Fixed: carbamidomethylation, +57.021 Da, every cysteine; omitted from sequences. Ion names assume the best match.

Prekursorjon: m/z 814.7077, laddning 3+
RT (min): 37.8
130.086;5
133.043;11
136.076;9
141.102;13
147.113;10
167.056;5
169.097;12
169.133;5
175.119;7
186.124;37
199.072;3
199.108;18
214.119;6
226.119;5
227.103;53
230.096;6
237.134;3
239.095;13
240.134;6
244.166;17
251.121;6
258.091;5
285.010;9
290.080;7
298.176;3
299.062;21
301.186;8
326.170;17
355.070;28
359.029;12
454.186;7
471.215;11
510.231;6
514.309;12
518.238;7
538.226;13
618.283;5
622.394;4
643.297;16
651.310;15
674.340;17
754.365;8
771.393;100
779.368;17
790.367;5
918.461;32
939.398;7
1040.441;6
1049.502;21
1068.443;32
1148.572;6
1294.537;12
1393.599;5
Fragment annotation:
- y(1)-NH3, 130.09
- immonium C(cam), 133.04
- y(1), 147.11
- y(2)-H2O, 186.12
- int EP-CO, 199.11
- int EP, 227.10
- int PC-CO, 230.10
- int PC, 258.09
- int CE, 290.08
- y(3), 301.19
- int PEV, 326.17
- int PCGR, 471.22
- a(5), 510.23
- y(5), 514.31
- b(5), 538.23
- b(6), 651.31
- y(6), 674.34
- y(7)-NH3, 754.37
- y(7), 771.39
- b(7), 779.37
- y(8), 918.46
- b(8), 939.40
- a(9), 1040.44
- y(9), 1049.50
- b(9), 1068.44
- y(10), 1148.57
- b(11), 1294.54
- b(12), 1393.60
Interpretation: LGDDHLQCEPEVMFPCGRPGK, 99%
Mods: only the fixed ones
Elemental formula: C103H160N30O33S3
Error: +3.5 ppm
Intensity explained: 68%
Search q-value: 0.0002
Order not fixed by the main ion series: L1-H5, P10-E11, G17-R18, P19-G20

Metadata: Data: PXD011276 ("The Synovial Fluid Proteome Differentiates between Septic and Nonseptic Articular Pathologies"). The sample originates from Equus caballus. Sample conditions: material: synovial fluid; health: healthy; collection: post mortem, abattoir; extract: ProteoMiner low-abundance protein enrichment, on-bead tryptic digest. Digested with trypsin. Instrument = Q Exactive.